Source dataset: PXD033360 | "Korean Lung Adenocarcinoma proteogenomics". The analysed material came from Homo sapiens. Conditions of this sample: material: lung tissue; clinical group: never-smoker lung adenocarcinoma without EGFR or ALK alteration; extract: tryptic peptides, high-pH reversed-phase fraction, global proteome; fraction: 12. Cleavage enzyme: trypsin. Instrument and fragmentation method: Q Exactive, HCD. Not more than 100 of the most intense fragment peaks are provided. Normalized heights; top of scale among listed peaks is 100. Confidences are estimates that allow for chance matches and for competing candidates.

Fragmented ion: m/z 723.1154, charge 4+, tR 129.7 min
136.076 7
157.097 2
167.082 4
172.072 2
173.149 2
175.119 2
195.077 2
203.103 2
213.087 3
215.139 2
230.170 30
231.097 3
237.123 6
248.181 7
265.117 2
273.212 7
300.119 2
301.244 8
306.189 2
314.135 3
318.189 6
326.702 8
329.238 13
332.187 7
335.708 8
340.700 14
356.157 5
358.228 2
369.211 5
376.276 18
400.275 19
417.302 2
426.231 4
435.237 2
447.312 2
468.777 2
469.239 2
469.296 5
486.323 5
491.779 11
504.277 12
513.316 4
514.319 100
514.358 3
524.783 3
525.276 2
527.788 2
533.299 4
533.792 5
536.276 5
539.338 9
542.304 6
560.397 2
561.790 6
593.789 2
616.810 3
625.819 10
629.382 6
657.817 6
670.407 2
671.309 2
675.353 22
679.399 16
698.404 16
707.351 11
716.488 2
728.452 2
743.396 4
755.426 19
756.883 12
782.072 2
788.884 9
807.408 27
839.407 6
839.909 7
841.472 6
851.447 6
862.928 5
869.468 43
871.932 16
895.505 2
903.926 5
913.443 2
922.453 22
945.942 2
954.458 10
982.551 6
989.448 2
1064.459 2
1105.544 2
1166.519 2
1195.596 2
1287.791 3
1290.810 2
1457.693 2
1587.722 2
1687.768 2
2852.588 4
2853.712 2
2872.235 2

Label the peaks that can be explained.
Imm-Y: 136.076
internal GN: 172.072
internal TE-CO: 203.103
internal TE-H2O: 213.087
internal LT: 215.139
tag ion: 230.170
internal TE: 231.097
internal TY-CO: 237.123
internal TY: 265.117
a1: 301.244
b1: 329.238
internal NPSG: 356.157
y1: 376.276
b2: 400.275
internal PSGNL: 469.239
a3: 486.323
y7-CH4SO^2+: 504.277
b3: 514.319
y7^2+: 536.276
y2: 539.338
y8-CH4SO^2+: 561.790
y8^2+: 593.789
y9-CH4SO^2+: 625.819
y9^2+: 657.817
a5: 670.407
y10-CH4SO^2+: 675.353
y4-CH4SO: 679.399
b5: 698.404
y10^2+: 707.351
y4: 743.396
b6: 755.426
y11-CH4SO^2+: 756.883
y11^2+: 788.884
y12-CH4SO^2+: 807.408
y12^2+: 839.407
y12^2+ isotope: 839.909
a7: 841.472
y6-CH4SO: 851.447
b7: 869.468
y13-CH4SO^2+: 871.932
y13^2+: 903.926
y14-CH4SO^2+: 922.453
y14-NH3^2+: 945.942
y14^2+: 954.458
b8: 982.551

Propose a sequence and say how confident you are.
- (+229.16)-VANPSGNLTETYVQDRGDGM(+15.99)YK(+229.16) - 0.99

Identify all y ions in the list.
y1, y2, y4, y7, y8, y9, y10, y11, y12, y13 and y14.